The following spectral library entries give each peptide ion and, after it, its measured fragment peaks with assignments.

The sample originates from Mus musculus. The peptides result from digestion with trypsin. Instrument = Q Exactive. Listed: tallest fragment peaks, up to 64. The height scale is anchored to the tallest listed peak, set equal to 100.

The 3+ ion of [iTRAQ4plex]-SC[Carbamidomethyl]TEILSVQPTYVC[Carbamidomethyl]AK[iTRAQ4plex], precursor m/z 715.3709
x=101.07 y=8 [imm(Q)]
x=110.07 y=16
x=120.08 y=9
x=130.07 y=18
x=136.08 y=21 [imm(Y)]
x=145.11 y=27 [cleaved tag]
x=158.09 y=10
x=159.11 y=15 [internal SV-28]
x=163.12 y=8
x=171.11 y=11 [internal PT-28]
x=175.12 y=65
x=181.10 y=9 [internal PT-18]
x=183.11 y=6
x=183.15 y=8
x=187.11 y=7 [internal SV]
x=199.11 y=9 [internal PT]
x=228.18 y=7
x=229.13 y=20
x=237.12 y=6
x=246.16 y=9
x=258.19 y=11
x=284.10 y=6
x=291.21 y=53 [y1]
x=328.20 y=10
x=343.14 y=7
x=344.16 y=8 [internal PTY-18]
x=345.22 y=6 [y2-17]
x=353.12 y=39
x=362.17 y=8 [internal PTY]
x=362.25 y=26 [y2]
x=371.13 y=49
x=388.27 y=10
x=392.17 y=6 [b2]
x=404.30 y=7
x=418.22 y=8
x=442.32 y=9
x=452.19 y=50
x=470.20 y=12
x=475.21 y=7 [b3-18]
x=489.24 y=6
x=493.22 y=10 [b3]
x=522.28 y=49 [y3]
x=541.24 y=6
x=578.24 y=7
x=594.27 y=9 [a4]
x=602.33 y=7
x=604.25 y=9 [b4-18]
x=614.36 y=6
x=621.35 y=26 [y4]
x=622.26 y=100 [b4]
x=622.35 y=7
x=633.87 y=6
x=685.34 y=6
x=697.34 y=15
x=707.35 y=8 [a5]
x=735.35 y=71 [b5]
x=757.52 y=10
x=784.42 y=17 [y5]
x=848.43 y=19 [b6]
x=885.46 y=8 [y6]
x=895.45 y=6
x=917.45 y=37 [b7-18]
x=982.52 y=37 [y7]
x=1147.66 y=7
Confidence: 0.99

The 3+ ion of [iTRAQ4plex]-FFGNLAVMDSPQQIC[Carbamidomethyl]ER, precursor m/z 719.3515
x=104.05 y=8 [imm(M)]
x=120.08 y=5 [imm(F)]
x=136.08 y=4
x=145.11 y=18 [cleaved tag]
x=145.11 y=3
x=147.08 y=5
x=158.09 y=3 [y1-17]
x=159.09 y=5
x=175.12 y=26 [y1]
x=198.12 y=4 [internal PQ-28]
x=203.12 y=4
x=226.12 y=16 [internal PQ]
x=230.20 y=5
x=234.11 y=5
x=247.07 y=7 [internal MD]
x=258.19 y=11
x=291.21 y=5
x=292.18 y=10 [b1]
x=295.14 y=7
x=304.16 y=6 [y2]
x=354.18 y=14 [internal PQQ]
x=362.20 y=3
x=421.26 y=7
x=436.22 y=4
x=437.22 y=6
x=439.24 y=5 [b2]
x=447.17 y=6 [y3-17]
x=448.27 y=4
x=457.21 y=4 [y7-17^2]
x=464.19 y=21 [y3]
x=465.73 y=8 [y7^2]
x=487.26 y=6
x=496.27 y=8 [b3]
x=517.29 y=4
x=540.33 y=4
x=542.34 y=4
x=570.33 y=4
x=577.28 y=17 [y4]
x=582.32 y=9 [a4]
x=608.30 y=10
x=610.31 y=100 [b4]
x=688.31 y=7 [y5-17]
x=695.40 y=17 [a5]
x=705.33 y=21 [y5]
x=721.38 y=11
x=723.40 y=77 [b5]
x=766.44 y=4 [a6]
x=777.41 y=7 [b6-17]
x=793.43 y=4
x=794.43 y=67 [b6]
x=816.37 y=10 [y6-17]
x=820.45 y=6
x=833.39 y=15 [y6]
x=893.50 y=15 [b7]
x=913.42 y=4 [y7-17]
x=930.45 y=46 [y7]
x=950.53 y=3
x=952.51 y=4
x=1017.48 y=31 [y8]
x=1114.50 y=4 [y9-18]
x=1132.51 y=20 [y9]
x=1263.55 y=12 [y10]
x=1292.68 y=4
x=1294.67 y=4
Confidence: 0.99

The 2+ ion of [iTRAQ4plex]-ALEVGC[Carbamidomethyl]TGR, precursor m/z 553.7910
x=110.07 y=21
x=112.09 y=5 [imm(R-17)]
x=136.08 y=6
x=145.11 y=52 [cleaved tag]
x=145.11 y=9
x=149.62 y=6
x=149.64 y=7
x=149.65 y=5
x=156.08 y=4
x=158.09 y=15 [y1-17]
x=162.13 y=6
x=163.12 y=17
x=175.12 y=51 [y1]
x=188.15 y=16 [a1]
x=202.13 y=24
x=215.11 y=5 [y2-17]
x=216.15 y=25 [b1]
x=216.18 y=7
x=232.14 y=10 [y2]
x=244.18 y=10
x=258.19 y=4
x=291.21 y=44
x=302.20 y=6
x=308.17 y=18
x=316.16 y=8 [y3-17]
x=329.23 y=9 [b2]
x=330.19 y=8
x=333.19 y=4 [y3]
x=338.18 y=10
x=343.21 y=4
x=378.25 y=4
x=390.29 y=4
x=421.26 y=9
x=430.28 y=6 [a3]
x=435.27 y=9
x=458.27 y=28 [b3]
x=460.25 y=13
x=485.32 y=7
x=493.22 y=5 [y4]
x=521.29 y=10
x=522.33 y=14
x=533.22 y=6 [y5-17]
x=536.29 y=11
x=550.24 y=28 [y5]
x=557.34 y=9 [b4]
x=614.36 y=5 [b5]
x=645.37 y=19
x=646.37 y=32
x=649.31 y=38 [y6]
x=760.40 y=5
x=761.40 y=14
x=778.35 y=30 [y7]
x=778.46 y=17
x=798.43 y=7
x=826.43 y=4
x=861.45 y=6
x=862.45 y=28
x=891.43 y=48 [y8]
x=897.46 y=4
x=899.55 y=7
x=944.47 y=5
x=960.49 y=8
x=961.51 y=41
x=962.47 y=100
Confidence: 0.99

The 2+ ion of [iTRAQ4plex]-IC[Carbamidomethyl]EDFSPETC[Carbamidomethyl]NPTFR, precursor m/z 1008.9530
x=120.08 y=11 [imm(F)]
x=126.06 y=19
x=136.08 y=9
x=138.05 y=23
x=144.07 y=9
x=145.11 y=100 [cleaved tag]
x=149.57 y=11
x=149.60 y=11
x=149.61 y=23
x=149.62 y=38
x=149.64 y=33
x=149.65 y=13
x=149.66 y=11
x=158.09 y=9 [y1-17]
x=167.08 y=7
x=175.12 y=45 [y1]
x=178.21 y=21
x=181.10 y=9
x=191.04 y=8
x=199.11 y=11
x=204.09 y=11
x=226.08 y=8
x=228.18 y=10
x=230.20 y=14 [a1]
x=231.14 y=8
x=258.19 y=20 [b1]
x=291.21 y=89
x=305.16 y=10 [y2-17]
x=310.14 y=9 [internal PET-18]
x=315.13 y=15
x=328.15 y=12 [internal PET]
x=344.22 y=15
x=348.24 y=48
x=354.14 y=8
x=390.23 y=8 [a2]
x=404.30 y=22
x=405.11 y=13 [internal C[Carbamidomethyl]ED]
x=418.23 y=15 [b2]
x=420.26 y=12
x=425.18 y=13
x=438.28 y=12
x=461.32 y=54
x=503.26 y=27 [y4-17]
x=507.29 y=19
x=520.29 y=33 [y4]
x=522.24 y=9
x=547.27 y=12 [b3]
x=548.23 y=15
x=576.35 y=14
x=580.29 y=18
x=589.23 y=9
x=617.31 y=12 [y5-17]
x=633.33 y=11
x=662.29 y=73 [b4]
x=810.45 y=12
x=874.45 y=14
x=878.39 y=22 [b6-18]
x=895.41 y=25 [y7]
x=896.40 y=16 [b6]
x=990.49 y=23
x=1121.50 y=43 [y9]
x=1208.54 y=21 [y10]
x=1345.02 y=11
x=1355.60 y=23 [y11]
Confidence: 0.99